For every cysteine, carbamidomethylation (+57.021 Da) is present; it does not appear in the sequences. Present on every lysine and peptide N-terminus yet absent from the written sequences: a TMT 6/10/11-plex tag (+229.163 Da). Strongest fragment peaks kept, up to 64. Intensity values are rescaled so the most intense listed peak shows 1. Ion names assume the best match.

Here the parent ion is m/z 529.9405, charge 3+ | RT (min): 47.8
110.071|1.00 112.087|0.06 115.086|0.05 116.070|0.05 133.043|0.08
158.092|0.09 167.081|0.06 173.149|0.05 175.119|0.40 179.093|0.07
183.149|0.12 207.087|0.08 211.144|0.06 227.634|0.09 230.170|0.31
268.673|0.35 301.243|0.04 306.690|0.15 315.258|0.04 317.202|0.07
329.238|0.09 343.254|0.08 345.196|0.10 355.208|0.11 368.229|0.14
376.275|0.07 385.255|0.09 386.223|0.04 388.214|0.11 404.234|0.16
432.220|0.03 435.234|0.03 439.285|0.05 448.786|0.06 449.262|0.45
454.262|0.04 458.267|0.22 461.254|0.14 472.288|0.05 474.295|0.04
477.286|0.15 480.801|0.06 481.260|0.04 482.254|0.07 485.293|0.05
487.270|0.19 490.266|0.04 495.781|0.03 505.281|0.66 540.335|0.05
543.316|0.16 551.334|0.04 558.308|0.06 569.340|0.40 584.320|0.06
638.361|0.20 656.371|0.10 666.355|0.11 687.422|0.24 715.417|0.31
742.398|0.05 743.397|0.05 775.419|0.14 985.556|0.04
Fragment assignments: 175.119 = y1 +R, 385.255 = y3 +PI, 472.288 = y4 +S, 569.340 = y5 +P, 317.202 = b1 +S, 404.234 = b2 +S, 505.281 = b3 +T, 715.417 = b5 +PL, 158.092 = y1-NH3, 368.229 = y3-NH3, 551.334 = y5-H2O, 638.361 = y6-H3PO4, 775.419 = y7-H3PO4, 388.214 = y7-H3PO4(2+), 985.556 = y9-H3PO4, 386.223 = b2-H2O, 487.270 = b3-H2O, 584.320 = b4-H2O, 461.254 = b7-H3PO4(2+), 477.286 = a3, 687.422 = a5, 183.149 = internal PL-CO, 211.144 = internal PL, 110.071 = immonium H, 112.087 = immonium R-NH3, 230.170 = cleaved tag
Sequences that fit: {"SSTPLHS(ph)PSPIR": "99%"}
Mods: phosphorylation on S7
Molecular formula: C63[13C]4H112N18[15N]O23P
Explained intensity: 61%
Cleavages seen: 8 of 11
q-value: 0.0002
Species: Homo sapiens
Residues the ladder does not order: P4-L5, H6-S7, P10-I11

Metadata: The sample was sourced from Homo sapiens. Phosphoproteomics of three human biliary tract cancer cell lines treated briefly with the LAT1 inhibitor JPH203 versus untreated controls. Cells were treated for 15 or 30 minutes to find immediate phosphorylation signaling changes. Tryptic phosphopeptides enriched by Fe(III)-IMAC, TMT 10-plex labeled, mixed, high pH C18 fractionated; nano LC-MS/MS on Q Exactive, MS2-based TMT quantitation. Conditions of this sample: material: biliary tract cancer cells; strain: KKU-100; time: 15 min; extract: Fe(III)-IMAC phosphopeptide enrichment. Protease: trypsin. Spectra were acquired on Q Exactive.